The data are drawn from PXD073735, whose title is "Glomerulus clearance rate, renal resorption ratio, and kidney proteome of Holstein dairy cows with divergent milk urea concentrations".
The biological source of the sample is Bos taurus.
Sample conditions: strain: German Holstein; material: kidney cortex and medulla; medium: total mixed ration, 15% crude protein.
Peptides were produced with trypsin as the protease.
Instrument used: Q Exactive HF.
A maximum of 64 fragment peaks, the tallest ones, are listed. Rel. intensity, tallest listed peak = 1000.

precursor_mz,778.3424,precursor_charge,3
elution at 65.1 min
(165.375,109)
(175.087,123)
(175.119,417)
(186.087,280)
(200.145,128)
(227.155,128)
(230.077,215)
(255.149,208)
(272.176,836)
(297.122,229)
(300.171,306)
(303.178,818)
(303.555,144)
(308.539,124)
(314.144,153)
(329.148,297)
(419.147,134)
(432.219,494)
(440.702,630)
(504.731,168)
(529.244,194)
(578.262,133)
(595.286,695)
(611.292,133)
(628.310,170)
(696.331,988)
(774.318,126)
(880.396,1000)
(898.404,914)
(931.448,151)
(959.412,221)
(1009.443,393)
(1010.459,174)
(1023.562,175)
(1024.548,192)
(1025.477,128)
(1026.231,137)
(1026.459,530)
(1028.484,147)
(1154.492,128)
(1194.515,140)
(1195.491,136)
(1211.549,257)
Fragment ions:
ion	m/z
y1 +R	175.119
y2 +Q	303.178
y3 +E	432.219
y4 +Y	595.286
y5 +T	696.331
y6 +W[Oxidation]	898.404
y7 +Q	1026.459
y9 +GQ	1211.549
b2 +WI	300.171
b4 +ND	529.244
b5 +V	628.310
b8 +EDS	959.412
y4-NH3	578.262
y6-H2O	880.396
y6-H2O++	440.702
y7-NH3	1009.443
y7-H2O++	504.731
y9-NH3	1194.515
a2	272.176
int. GQ	186.087
int. ND	230.077
int. GQQ	314.144
int. NDV	329.148
Putative peptide: WINDVEDSYGQQW[Oxidation]TYEQR 0.75; none of these 0.25
Measured neutral mass: 2332.005 Da